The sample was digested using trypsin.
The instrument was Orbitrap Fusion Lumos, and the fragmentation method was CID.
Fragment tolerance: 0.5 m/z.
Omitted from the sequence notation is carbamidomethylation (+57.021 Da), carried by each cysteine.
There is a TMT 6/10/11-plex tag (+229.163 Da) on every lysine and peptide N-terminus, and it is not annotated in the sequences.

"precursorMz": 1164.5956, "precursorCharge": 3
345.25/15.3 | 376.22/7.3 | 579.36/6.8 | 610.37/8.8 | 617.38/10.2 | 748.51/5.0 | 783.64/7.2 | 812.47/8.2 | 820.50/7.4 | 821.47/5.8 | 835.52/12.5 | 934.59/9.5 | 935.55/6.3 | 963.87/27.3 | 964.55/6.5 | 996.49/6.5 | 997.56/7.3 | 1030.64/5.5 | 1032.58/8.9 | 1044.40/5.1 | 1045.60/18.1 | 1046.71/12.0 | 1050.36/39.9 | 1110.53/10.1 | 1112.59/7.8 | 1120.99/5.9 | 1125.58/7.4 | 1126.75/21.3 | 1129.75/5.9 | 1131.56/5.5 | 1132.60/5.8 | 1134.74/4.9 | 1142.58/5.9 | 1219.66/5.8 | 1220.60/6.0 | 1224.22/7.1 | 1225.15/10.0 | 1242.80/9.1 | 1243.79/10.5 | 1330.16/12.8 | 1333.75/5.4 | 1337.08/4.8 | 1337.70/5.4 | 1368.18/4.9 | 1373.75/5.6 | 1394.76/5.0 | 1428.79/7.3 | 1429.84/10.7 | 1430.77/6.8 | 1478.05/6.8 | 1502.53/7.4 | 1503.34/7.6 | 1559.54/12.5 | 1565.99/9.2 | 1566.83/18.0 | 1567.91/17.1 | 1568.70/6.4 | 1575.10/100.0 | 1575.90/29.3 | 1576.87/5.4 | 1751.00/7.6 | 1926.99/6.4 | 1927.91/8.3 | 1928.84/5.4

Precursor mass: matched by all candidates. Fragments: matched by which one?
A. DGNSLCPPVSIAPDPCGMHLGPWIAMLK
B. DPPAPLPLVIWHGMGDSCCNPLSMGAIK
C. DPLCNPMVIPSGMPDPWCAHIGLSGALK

Option: B; peptide: DPPAPLPLVIWHGMGDSCCNPLSMGAIK.

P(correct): 0.99
Assignments:
ion	m/z
y1	376.22
y4	617.38
y5	748.51
y6	835.52
y8	1045.60
y12	1566.83
y16	1926.99
y17++	1032.58
y18++	1125.58
y27+++	1050.36
b1	345.25
b4	610.37
b6	820.50
b8	1030.64
b9	1129.75
b10	1242.80
b11	1428.79
b12	1565.99
b12++	783.64
b20++	1224.22
b26++	1502.53
y9-NH3	1142.58
y16++ or b16++	963.87
y8 isotope	1046.71
y12 isotope	1567.91
y16 isotope	1927.91